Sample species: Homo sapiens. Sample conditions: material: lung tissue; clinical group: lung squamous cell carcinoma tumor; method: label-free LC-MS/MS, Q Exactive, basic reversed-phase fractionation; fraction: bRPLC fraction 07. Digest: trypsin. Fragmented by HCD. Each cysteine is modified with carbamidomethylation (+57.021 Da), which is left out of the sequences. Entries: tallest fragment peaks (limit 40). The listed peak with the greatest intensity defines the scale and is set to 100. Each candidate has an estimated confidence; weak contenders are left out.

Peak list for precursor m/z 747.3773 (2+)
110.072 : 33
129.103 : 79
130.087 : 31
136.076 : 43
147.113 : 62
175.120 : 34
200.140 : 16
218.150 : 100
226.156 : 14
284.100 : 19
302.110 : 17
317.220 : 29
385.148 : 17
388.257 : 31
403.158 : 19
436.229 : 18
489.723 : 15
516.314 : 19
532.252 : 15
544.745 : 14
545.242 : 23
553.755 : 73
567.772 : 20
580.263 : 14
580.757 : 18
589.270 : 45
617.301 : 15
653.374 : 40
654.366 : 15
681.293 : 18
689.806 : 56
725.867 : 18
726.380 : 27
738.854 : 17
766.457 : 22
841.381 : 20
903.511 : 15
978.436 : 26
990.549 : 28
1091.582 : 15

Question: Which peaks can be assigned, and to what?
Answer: y1 (147.113) | y2 (218.150) | y3 (317.220) | y4 (388.257) | y5 (516.314) | y6 (653.374) | y7 (766.457) | y8 (903.511) | y9 (990.549) | b3 (302.110) | b4 (403.158) | b8 (841.381) | b9 (978.436) | b9++ (489.723) | b10++ (553.755) | b11++ (589.270) | y1-H2O (129.103) | y1-NH3 (130.087) | y2-H2O (200.140) | b3-H2O (284.100) | b4-H2O (385.148) | b10-H2O++ (544.745) | b10-NH3++ (545.242) | b11-H2O++ (580.263) | b11-NH3++ (580.757) | internal HQAV (436.229) | imm. H (110.072)

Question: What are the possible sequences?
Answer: [Carbamyl]-GSNTTSHLHQAVAK, probability 0.99

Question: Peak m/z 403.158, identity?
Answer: That's b4 at m/z 403.158, in other words the first 4 residues (GSNT), charge 1+.